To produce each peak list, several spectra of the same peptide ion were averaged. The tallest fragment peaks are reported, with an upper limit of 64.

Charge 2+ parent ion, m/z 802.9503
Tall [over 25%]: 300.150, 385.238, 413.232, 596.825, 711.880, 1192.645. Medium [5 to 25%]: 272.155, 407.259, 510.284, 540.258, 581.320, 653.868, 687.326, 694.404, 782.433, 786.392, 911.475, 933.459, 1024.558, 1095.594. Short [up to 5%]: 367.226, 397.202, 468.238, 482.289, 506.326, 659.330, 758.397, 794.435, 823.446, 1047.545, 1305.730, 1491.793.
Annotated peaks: 407.259 y3 +FLK | 506.326 y4 +V | 782.433 y6 +EF | 911.475 y7 +E | 1024.558 y8 +I | 1095.594 y9 +A | 1192.645 y10 +P | 596.825 y10++ | 1305.730 y11 +I | 1491.793 y13 +GE | 300.150 b3 +IGE | 413.232 b4 +I | 510.284 b5 +P | 581.320 b6 +A | 694.404 b7 +I | 823.446 b8 +E | 272.155 a3 | 385.238 a4 | 482.289 a5 | 794.435 parent-NH3++ | 397.202 GEIP internal | 540.258 PAIEE internal | 687.326 PAIEEF internal
Proposed sequence: IGEIPAIEEFVFLK [confident, 99%]
Formula: C78H121N15O21 | Share of listed intensity explained: 84%

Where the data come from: Sample from Zea mays. Fragmentation type: CID.